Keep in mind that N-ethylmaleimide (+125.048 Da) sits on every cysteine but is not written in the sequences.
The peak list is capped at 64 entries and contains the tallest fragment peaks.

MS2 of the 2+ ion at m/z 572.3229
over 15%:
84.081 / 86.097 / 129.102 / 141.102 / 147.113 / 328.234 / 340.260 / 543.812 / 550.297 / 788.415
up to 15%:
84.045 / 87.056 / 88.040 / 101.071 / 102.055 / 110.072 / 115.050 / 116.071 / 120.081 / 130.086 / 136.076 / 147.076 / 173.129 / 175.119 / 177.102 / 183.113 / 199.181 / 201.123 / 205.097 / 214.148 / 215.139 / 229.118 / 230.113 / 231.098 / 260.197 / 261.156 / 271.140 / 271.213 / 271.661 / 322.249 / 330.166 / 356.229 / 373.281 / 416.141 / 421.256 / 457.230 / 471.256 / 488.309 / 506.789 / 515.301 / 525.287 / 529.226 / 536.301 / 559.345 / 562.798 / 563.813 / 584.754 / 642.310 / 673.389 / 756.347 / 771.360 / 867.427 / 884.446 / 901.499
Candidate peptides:
1. K(gg)IDNADLLK, 0.99
Modifications: a diglycine remnant of ubiquitin on K1 | Chemical formula: C49H86N14O17 | Theoretical neutral mass: 1142.6295 Da | Precursor error: +1.5 ppm | Intensity explained: 57% | Bond coverage: 8 of 8 | Protein: Pre-mRNA-splicing factor SYF2 (CELE_Y106G6D.2, Q9XX62) | Species: Caenorhabditis elegans | Measured neutral mass: 1142.631 Da | Termini: one end was not made by the enzyme | Residues whose order the peaks leave open: none
Fragment annotation: 84.08: Imm-K-17, 86.10: Imm-L/I, 87.06: Imm-N, 88.04: Imm-D, 129.10: y1-18, 130.09: y1-17, 147.11: y1, 260.20: y2, 271.66: y5-17^2+, 328.23: a2, 356.23: b2, 373.28: y3, 416.14: int. DNAD, 471.26: b3, 488.31: y4, 559.35: y5, 563.81: precursor-17^2+, 673.39: y6, 771.36: b6, 788.42: y7, 867.43: b7-17, 884.45: b7, 901.50: y8

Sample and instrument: Sample from Caenorhabditis elegans. Study of how proteasome loss changes ubiquitinated peptides in young adult Caenorhabditis elegans. Day-5 adult worms were fed control vector RNAi or rpn-6 RNAi, and diGly-modified peptides were enriched and quantified label-free. The proteins underwent trypsin digestion. Instrument = Q Exactive HF; fragmentation = HCD.